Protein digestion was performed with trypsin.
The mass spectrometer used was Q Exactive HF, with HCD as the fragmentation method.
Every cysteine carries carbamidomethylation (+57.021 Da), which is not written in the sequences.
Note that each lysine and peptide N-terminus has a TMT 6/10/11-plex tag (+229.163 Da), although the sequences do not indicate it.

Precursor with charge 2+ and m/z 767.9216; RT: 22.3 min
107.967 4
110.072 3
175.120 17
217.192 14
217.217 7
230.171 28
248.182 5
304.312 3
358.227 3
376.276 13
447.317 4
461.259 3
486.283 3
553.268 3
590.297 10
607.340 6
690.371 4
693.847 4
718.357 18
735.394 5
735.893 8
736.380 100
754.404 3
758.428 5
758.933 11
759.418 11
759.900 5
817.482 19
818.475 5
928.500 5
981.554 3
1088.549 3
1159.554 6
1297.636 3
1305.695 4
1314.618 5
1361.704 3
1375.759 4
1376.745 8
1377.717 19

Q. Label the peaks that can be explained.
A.
376.276 → y1+ +K
447.317 → y2+ +A
607.340 → y3+ +C
817.482 → y5+ +PL
461.259 → b3+ +GSS
590.297 → b4+ +E
718.357 → b5+ +Q
928.500 → b7+ +PL
1159.554 → b9+ +CA
759.418 → parent-NH3++
230.171 → whole tag

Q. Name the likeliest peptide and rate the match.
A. GSSEQPLCAK
Conf.: 0.99

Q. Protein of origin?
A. Unconventional myosin-XIX (Myo19, D3Z8I9), residues 691 to 700.

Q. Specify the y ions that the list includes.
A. y1, y2, y3 and y5.

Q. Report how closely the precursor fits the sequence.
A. Compared with the calculated m/z (767.9186), the error amounts to +3.9 ppm.